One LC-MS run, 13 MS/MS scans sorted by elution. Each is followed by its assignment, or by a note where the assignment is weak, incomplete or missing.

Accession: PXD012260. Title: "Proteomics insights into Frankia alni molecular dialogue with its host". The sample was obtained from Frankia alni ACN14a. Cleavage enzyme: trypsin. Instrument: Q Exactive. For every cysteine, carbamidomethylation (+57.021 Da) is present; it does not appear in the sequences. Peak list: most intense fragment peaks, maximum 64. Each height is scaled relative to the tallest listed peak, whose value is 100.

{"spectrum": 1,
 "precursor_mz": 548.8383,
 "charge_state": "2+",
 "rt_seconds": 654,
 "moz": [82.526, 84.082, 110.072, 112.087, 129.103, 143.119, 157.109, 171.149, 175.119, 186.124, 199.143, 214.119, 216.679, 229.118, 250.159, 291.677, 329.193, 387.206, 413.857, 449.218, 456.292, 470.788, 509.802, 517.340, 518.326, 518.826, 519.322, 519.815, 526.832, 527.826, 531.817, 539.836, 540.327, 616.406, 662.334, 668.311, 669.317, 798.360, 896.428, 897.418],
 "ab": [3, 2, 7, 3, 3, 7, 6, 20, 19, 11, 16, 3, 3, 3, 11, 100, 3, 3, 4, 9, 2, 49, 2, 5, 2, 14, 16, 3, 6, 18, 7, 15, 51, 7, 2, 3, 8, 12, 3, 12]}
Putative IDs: no reliable match

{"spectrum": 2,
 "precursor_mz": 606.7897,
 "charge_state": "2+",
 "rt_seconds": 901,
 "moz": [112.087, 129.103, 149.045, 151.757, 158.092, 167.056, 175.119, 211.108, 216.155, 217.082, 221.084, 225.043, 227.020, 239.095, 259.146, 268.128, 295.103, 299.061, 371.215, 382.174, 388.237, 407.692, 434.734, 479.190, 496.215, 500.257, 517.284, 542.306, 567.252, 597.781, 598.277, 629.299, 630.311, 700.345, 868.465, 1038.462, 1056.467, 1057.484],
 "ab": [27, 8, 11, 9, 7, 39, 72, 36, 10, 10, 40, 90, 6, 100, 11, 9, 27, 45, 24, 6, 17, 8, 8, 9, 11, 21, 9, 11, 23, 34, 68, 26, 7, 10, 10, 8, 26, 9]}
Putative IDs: no peptide assigned

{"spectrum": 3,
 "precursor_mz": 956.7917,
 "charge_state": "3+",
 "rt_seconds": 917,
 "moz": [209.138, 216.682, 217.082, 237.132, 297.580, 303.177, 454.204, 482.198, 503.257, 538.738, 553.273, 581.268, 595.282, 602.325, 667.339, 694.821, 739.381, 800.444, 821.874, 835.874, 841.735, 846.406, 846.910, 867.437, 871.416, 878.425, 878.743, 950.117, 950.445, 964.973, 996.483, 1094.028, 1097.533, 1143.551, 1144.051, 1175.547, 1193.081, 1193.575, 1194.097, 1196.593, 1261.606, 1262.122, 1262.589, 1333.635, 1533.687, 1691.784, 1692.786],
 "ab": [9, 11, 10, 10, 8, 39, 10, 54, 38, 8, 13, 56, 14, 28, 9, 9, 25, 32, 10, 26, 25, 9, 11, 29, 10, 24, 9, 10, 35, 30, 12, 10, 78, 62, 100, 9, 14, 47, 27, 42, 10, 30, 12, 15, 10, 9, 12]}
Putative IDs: no peptide assigned

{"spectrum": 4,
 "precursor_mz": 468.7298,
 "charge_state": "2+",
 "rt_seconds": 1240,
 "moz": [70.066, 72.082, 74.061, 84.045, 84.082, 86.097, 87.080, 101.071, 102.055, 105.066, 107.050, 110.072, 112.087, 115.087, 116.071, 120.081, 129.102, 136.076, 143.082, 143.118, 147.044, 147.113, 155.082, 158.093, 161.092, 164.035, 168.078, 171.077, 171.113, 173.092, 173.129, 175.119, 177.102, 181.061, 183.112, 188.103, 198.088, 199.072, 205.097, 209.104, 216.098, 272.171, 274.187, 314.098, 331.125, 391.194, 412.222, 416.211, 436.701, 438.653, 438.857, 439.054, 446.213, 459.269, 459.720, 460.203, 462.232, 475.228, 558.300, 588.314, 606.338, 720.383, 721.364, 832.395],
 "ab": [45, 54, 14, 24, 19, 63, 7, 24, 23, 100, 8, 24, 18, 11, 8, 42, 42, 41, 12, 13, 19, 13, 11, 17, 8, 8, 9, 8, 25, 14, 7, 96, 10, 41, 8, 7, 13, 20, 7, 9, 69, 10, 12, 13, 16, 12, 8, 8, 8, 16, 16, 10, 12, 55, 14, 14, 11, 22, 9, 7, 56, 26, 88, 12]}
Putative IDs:
- QGYLGGADR (low)
What each peak is: 175.119 [y1+], 475.228 [y5+], 588.314 [y6+], 462.232 [b4+], 168.078 [b2-H2O+], 101.071 [a1+], 158.093 [a2+], 459.720 [parent-H2O++], 84.045 [imm(Q-NH3)], 86.097 [imm(L/I)], 112.087 [imm(R-NH3)], 136.076 [imm(Y)]

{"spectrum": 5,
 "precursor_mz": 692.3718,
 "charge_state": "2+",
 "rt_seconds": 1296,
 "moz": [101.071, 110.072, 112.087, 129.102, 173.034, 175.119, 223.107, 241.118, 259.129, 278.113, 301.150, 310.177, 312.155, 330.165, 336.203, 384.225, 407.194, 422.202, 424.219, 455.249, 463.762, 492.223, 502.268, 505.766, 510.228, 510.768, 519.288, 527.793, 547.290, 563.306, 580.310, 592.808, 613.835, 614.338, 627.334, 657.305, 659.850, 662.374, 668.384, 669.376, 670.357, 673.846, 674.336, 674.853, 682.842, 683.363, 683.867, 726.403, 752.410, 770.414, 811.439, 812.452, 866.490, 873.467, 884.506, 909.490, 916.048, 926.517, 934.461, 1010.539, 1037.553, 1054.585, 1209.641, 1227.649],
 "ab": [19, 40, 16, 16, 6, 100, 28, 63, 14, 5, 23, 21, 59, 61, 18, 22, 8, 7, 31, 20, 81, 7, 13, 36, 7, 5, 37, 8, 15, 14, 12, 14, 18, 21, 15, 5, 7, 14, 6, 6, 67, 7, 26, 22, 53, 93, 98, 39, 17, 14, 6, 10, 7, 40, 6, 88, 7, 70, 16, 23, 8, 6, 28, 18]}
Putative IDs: unidentified

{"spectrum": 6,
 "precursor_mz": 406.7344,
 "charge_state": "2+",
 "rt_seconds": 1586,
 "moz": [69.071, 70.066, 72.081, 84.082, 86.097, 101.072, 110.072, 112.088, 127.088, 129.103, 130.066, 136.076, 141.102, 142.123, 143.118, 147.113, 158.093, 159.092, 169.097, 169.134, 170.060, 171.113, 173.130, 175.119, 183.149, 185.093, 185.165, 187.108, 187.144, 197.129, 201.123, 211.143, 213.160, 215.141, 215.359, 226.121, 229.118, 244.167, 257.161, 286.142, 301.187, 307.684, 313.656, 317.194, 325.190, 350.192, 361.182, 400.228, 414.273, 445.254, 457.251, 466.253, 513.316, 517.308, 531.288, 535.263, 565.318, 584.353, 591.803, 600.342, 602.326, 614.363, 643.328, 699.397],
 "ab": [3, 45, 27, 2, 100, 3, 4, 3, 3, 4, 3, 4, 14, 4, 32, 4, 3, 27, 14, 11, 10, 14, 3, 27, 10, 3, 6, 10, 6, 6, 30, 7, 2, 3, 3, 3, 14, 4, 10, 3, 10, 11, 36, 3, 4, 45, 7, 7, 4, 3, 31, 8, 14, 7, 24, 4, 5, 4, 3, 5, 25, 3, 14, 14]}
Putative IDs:
- LPAGIADR (medium)
What each peak is: 175.119 [y1+], 361.182 [y3+], 531.288 [y5+], 602.326 [y6+], 350.192 [y7++], 211.143 [b2+], 158.093 [y1-NH3+], 183.149 [a2+], 226.121 [internal-PAG], 70.066 [imm(P)], 86.097 [imm(L/I)], 112.088 [imm(R-NH3)]

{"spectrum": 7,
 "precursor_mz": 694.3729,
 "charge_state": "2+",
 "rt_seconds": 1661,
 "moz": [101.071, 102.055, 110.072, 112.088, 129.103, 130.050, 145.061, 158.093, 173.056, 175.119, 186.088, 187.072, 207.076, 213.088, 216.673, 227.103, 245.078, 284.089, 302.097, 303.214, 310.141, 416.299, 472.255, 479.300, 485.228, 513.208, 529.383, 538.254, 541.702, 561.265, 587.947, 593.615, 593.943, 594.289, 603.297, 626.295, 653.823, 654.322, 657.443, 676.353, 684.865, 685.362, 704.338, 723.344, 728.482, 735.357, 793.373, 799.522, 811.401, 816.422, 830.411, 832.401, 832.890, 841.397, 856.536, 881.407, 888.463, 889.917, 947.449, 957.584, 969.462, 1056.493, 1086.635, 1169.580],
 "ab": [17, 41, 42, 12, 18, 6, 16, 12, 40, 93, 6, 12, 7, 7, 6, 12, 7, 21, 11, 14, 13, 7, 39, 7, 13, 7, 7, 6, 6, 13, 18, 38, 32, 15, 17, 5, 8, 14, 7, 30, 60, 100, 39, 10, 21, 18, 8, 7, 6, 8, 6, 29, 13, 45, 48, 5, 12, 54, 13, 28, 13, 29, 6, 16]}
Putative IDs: none found
Several fragments fit a peptide of similar m/z: DGEPPDYHLSHQTMPAER (3+, m/z 693.98): 173.056 [b2+], 175.119 [y1+], 302.097 [b3+], 472.255 [y4+], 704.338 [y6+], 832.401 [y7+], 969.462 [y8+], 1056.493 [y9+], 1169.580 [y10+]

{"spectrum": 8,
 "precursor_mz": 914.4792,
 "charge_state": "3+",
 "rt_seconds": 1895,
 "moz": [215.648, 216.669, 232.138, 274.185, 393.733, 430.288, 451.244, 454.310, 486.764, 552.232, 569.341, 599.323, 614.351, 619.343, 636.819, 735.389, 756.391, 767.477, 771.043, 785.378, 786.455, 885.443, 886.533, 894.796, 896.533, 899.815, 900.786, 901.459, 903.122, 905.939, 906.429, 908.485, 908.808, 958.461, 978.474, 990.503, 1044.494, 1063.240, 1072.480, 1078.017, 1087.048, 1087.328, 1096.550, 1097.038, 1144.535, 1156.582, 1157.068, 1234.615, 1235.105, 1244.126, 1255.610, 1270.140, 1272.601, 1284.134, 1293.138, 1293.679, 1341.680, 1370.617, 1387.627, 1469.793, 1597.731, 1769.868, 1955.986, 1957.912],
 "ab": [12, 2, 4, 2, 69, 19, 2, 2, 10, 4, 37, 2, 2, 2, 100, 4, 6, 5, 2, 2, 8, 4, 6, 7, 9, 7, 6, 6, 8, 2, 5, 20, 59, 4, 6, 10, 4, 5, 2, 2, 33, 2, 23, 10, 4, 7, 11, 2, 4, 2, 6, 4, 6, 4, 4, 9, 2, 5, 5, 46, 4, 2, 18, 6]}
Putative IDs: unidentified

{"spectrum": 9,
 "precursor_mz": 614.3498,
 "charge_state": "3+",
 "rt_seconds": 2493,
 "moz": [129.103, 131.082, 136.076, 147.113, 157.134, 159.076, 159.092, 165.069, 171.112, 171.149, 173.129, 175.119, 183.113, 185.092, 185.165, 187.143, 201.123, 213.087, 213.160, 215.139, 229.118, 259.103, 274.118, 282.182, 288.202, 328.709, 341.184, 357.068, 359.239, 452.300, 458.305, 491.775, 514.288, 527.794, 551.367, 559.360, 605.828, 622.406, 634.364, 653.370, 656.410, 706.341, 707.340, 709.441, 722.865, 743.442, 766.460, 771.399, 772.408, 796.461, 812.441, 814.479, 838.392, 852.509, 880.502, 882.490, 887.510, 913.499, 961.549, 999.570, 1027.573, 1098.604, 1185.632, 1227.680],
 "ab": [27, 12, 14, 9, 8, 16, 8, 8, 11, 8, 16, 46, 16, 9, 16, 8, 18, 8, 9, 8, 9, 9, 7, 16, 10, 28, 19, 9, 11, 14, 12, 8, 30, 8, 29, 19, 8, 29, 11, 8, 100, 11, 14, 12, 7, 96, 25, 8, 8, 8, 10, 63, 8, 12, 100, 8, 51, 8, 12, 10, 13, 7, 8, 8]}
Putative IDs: no peptide assigned

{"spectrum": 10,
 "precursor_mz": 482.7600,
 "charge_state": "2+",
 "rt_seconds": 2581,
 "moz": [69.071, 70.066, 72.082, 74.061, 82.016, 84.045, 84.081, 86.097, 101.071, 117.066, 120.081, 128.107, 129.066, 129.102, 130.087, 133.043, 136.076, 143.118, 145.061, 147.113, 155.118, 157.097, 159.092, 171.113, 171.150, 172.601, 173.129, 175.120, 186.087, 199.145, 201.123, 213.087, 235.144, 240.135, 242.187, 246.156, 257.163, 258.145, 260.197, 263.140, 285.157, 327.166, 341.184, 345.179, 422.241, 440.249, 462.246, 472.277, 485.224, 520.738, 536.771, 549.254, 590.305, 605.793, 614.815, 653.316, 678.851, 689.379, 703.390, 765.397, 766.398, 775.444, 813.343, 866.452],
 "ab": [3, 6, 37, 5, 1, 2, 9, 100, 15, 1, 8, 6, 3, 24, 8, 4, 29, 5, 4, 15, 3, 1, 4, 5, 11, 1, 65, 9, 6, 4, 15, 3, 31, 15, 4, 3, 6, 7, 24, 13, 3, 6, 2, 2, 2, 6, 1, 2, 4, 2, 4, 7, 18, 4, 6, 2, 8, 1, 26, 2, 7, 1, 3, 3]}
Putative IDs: no peptide assigned

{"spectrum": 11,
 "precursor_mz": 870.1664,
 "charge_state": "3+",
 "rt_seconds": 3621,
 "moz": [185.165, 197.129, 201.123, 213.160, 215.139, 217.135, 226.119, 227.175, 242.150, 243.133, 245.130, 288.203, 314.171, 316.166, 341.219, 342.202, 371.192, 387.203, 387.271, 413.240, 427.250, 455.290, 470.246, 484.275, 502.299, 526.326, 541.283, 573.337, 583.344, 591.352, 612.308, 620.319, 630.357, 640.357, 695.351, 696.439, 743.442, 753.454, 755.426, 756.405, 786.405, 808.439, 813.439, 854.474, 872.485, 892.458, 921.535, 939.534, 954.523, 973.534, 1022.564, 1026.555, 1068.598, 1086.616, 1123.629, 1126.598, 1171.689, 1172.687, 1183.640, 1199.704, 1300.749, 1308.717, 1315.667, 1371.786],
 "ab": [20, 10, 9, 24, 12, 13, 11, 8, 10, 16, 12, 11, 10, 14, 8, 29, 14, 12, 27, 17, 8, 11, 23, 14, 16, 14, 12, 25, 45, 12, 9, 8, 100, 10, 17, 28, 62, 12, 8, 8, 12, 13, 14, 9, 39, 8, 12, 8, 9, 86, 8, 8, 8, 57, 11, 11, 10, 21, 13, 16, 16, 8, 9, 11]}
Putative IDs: not identified

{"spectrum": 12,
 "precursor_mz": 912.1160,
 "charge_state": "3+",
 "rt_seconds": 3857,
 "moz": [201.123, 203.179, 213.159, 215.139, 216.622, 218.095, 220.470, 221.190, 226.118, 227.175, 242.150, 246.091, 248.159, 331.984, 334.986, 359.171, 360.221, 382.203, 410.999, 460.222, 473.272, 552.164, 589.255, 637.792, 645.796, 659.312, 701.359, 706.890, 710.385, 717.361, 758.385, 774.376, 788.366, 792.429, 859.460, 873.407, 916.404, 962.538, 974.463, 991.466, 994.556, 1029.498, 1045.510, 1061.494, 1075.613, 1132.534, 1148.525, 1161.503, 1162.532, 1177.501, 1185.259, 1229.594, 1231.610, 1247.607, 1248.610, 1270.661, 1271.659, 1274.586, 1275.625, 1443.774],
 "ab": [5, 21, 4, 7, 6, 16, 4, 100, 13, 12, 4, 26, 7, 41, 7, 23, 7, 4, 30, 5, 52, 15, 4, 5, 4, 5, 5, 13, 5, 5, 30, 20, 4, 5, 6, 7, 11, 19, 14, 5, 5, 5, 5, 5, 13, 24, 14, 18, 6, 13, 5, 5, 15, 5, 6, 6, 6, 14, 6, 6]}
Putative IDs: not identified

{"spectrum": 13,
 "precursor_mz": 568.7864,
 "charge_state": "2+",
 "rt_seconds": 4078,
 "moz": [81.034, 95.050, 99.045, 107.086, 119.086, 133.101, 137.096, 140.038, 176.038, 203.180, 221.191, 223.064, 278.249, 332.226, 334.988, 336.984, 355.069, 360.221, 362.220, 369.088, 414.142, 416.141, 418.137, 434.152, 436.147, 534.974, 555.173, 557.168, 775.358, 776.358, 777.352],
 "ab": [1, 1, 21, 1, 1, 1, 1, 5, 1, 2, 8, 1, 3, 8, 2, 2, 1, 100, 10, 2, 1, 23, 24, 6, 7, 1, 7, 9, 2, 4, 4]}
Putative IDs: no confident match